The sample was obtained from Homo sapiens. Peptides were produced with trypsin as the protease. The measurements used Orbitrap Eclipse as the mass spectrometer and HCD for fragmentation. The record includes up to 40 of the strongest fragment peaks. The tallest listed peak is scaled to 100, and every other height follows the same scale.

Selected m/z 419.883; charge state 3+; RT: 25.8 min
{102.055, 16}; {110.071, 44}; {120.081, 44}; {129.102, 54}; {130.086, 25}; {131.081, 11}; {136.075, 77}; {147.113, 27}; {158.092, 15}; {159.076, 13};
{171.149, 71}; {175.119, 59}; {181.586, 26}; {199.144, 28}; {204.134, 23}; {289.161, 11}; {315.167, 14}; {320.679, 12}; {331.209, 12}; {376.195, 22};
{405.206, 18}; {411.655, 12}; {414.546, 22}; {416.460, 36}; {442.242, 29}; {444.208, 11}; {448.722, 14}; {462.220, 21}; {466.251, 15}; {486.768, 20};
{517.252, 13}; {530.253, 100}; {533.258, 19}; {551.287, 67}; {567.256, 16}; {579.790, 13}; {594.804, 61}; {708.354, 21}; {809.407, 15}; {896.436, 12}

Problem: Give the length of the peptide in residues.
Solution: 12 amino acid residues.

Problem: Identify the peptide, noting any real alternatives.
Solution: VVYSTGGQGPHR
Posterior probability: 99%

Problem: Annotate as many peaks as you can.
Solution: 175.119: y_1; 466.251: y_4; 708.354: y_7; 809.407: y_8; 405.206: y_8^2; 896.436: y_9; 448.722: y_9^2; 530.253: y_10^2; 579.790: y_11^2; 199.144: b_2; 158.092: y_1-17; 533.258: b_11-18^2; 171.149: a_2; 131.081: internal TG-28; 159.076: internal TG; 110.071: imm. H; 136.075: imm. Y

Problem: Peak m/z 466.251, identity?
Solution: What appears at m/z 466.251 is y_4, namely the last 4 residues (GPHR), charge 1+.

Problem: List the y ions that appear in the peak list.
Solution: y1, y4, y7, y8, y9, y10 and y11.

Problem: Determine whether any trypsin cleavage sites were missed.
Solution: Missed sites: 0.

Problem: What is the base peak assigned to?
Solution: The peak at m/z 530.253 is assigned to y_10^2, which represents the last 10 residues (YSTGGQGPHR), charge 2+.